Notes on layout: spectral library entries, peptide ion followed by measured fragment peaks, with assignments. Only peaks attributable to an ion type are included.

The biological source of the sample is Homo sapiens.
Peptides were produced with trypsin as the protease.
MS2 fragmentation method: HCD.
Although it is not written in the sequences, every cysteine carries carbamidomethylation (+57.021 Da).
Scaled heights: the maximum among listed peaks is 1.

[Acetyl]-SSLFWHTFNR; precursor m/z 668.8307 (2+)
860.426 = 1.000 = y6
674.343 = 0.986 = y5
330.168 = 0.793 = b3
537.283 = 0.679 = y4
1007.492 = 0.628 = y7
477.237 = 0.435 = b4
312.158 = 0.345 = b3-H2O
302.173 = 0.297 = a3
430.715 = 0.153 = y6++
504.249 = 0.139 = y7++
337.676 = 0.137 = y5++
604.311 = 0.107 = y9++
328.669 = 0.102 = y5-H2O++
199.074 = 0.084 = b2-H2O
289.161 = 0.080 = y2
120.082 = 0.068 = imm(F)
Confidence in the match: 0.99

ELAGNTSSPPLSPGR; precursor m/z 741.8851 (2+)
723.419 = 1.000 = y7
329.195 = 0.371 = y3
897.480 = 0.354 = y9
810.450 = 0.273 = y8
416.227 = 0.252 = y4
998.540 = 0.216 = y10
215.140 = 0.212 = a2
626.368 = 0.164 = y6
1169.599 = 0.156 = y12
362.211 = 0.096 = y7++
568.275 = 0.066 = b6-H2O
175.120 = 0.065 = y1
296.163 = 0.064 = b3-H2O
1112.585 = 0.062 = y11
243.135 = 0.057 = b2
395.230 = 0.053 = int(SPPL)
312.168 = 0.051 = y3-NH3
705.409 = 0.046 = y7-H2O
216.099 = 0.040 = int(NT)
243.110 = 0.040 = int(AGN)
308.197 = 0.029 = int(PPL)
Confidence in the match: 0.99

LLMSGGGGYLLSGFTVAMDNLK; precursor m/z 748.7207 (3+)
120.082 = 1.000 = imm(F)
136.076 = 0.456 = imm(Y)
199.181 = 0.419 = a2
227.177 = 0.384 = b2
691.346 = 0.359 = y6
129.103 = 0.247 = y1-H2O
147.114 = 0.225 = y1
790.413 = 0.197 = y7
173.129 = 0.193 = int(LS-CO)
891.462 = 0.184 = y8
201.125 = 0.181 = int(LS)
1182.578 = 0.180 = y11
620.311 = 0.154 = y5
104.054 = 0.152 = imm(M)
836.395 = 0.150 = b9
130.088 = 0.148 = y1-NH3
949.482 = 0.126 = b10
143.118 = 0.106 = int(VA-CO)
171.114 = 0.100 = int(VA)
228.136 = 0.090 = int(NL)
489.269 = 0.090 = y4
1095.546 = 0.084 = y10
374.243 = 0.082 = y3
183.113 = 0.080 = int(LS-H2O)
818.397 = 0.077 = b9-H2O
Confidence in the match: 0.99